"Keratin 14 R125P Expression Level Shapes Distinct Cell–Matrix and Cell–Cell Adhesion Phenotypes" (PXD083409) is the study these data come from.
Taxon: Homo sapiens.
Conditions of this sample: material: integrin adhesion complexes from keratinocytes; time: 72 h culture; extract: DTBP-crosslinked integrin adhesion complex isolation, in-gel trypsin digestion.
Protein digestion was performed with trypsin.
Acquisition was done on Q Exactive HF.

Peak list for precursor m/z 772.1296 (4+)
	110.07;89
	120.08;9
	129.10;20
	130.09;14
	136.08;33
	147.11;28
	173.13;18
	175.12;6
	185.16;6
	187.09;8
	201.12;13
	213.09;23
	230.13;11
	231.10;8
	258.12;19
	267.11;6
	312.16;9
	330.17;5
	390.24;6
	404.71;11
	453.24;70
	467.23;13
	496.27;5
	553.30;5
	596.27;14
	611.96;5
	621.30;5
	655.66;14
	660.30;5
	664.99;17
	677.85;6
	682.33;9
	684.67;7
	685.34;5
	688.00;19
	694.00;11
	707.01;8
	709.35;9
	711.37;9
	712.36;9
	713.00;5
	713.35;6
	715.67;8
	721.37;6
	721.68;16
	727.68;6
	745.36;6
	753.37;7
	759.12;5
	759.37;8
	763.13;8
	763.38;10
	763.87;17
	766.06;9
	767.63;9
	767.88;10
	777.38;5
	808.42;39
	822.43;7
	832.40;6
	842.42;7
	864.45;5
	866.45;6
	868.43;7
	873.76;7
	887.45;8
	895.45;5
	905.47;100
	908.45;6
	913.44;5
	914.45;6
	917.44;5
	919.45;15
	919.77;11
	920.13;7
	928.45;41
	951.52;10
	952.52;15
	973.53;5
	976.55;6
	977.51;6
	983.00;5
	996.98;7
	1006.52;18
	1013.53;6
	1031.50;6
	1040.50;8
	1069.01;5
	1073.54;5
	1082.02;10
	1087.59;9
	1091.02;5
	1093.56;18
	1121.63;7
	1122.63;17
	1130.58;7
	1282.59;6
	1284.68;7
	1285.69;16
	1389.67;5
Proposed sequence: [Acetyl]-MSTVHEILC[Carbamidomethyl]KLSLEGDHSTPPSAYGSVK
Est. probability: 0.90
Modifications: acetylation on the N-terminus and carbamidomethylation on C9; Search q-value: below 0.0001; Neutral mass: 3084.489 Da; Order not shown by the fragments: M1-K10, L13-E14, G15-D16, S22-A23, G25-V27
Peak labels:
905.47: y9
110.07: H immonium
453.24: y9(2+)
928.45: b16(2+)
808.42: y8
136.08: Y immonium
147.11: y1
129.10: y1-H2O
1006.52: y10
173.13: internal-TV-CO
1093.56: y11
664.99: b17(3+)
919.45: b16-H2O(2+)
130.09: y1-NH3
201.12: internal-TV
467.23: internal-TVHE
404.71: y8(2+)
694.00: b18(3+)
1082.02: b19-H2O(2+)
767.88: parent-NH3(4+)
712.36: b12-H2O(2+)
711.37: y7
767.63: parent-H2O(4+)
887.45: y9-H2O
1040.50: b18(2+)
842.42: b14(2+)
996.98: b17(2+)
267.11: internal-HE
1031.50: b18-H2O(2+)
390.24: y4
914.45: y18-NH3(2+)
677.85: b11(2+)
721.37: b12(2+)
727.68: b19(3+)
1091.02: b19(2+)
553.30: y5
621.30: b10(2+)